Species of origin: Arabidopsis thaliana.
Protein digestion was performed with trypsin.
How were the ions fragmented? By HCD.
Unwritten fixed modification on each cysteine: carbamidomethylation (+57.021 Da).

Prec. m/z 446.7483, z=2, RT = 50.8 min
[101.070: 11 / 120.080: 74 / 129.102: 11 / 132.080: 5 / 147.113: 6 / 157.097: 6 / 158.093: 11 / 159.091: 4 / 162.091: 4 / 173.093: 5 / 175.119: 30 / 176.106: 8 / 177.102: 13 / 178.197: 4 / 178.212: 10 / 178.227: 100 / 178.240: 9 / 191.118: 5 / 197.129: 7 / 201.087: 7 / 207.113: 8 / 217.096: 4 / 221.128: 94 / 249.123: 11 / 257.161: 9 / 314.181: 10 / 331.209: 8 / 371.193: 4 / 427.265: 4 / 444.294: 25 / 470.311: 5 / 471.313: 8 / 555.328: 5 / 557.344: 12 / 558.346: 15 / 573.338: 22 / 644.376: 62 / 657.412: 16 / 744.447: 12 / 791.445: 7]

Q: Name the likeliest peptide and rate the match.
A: TFAELGVR
Certainty: 99%
Could also be: none close

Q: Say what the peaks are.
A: 120.080 (immonium F), 129.102 (internal GV-CO), 157.097 (internal GV), 158.093 (y1-NH3), 173.093 (internal AE-CO), 175.119 (y1), 201.087 (internal AE), 221.128 (a2), 249.123 (b2), 257.161 (y2-NH3), 314.181 (y3-NH3), 331.209 (y3), 371.193 (internal AELG), 427.265 (y4-NH3), 444.294 (y4), 555.328 (y5-H2O), 573.338 (y5), 644.376 (y6), 791.445 (y7)

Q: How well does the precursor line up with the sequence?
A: The calculated m/z comes out at 446.7480, for an error of +0.7 ppm.

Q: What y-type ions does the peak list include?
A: y1, y3, y4, y5, y6 and y7.